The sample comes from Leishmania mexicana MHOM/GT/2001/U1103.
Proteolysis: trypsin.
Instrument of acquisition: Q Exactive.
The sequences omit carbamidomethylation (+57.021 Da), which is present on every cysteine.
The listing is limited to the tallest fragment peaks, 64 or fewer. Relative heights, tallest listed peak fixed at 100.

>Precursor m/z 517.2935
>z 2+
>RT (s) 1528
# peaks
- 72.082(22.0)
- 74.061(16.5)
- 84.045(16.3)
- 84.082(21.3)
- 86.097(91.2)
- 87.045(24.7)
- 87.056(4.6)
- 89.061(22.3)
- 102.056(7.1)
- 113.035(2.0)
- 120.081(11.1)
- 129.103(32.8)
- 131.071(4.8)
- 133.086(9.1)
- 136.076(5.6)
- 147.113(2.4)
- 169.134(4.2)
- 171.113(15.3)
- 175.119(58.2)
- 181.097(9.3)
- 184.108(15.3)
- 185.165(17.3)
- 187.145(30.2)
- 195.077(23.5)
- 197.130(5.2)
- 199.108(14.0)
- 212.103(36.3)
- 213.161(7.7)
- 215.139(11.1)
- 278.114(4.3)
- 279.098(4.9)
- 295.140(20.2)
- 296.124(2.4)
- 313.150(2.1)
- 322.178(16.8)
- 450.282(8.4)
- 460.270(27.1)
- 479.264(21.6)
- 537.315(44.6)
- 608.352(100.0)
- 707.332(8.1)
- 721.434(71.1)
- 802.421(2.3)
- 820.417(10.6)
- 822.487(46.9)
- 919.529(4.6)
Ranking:
  NPTLASFKR, 0.99
Chemical formula: C46H76N14O13 | Calculated mass: 1032.5716 Da | Intensity explained: 76% | Bond coverage: 7 of 8 | Taxon: Leishmania mexicana | Measured neutral mass: 1032.572 Da | Residues the ladder does not order: F7-K8
Assignments:
608.352: y5
86.097: imm(L/I)
721.434: y6
175.119: y1
822.487: y7
537.315: y4
212.103: b2
187.145: int TL-28
460.270: y8^2+
195.077: b2-17
479.264: b5-18
84.082: imm(K-17)
295.140: b3-18
74.061: imm(T)
171.113: int PT-28
184.108: a2
199.108: int PT
120.081: imm(F)
215.139: int TL
181.097: int PT-18
450.282: y3
197.130: int TL-18
87.056: a1
919.529: y8
296.124: b3-17
313.150: b3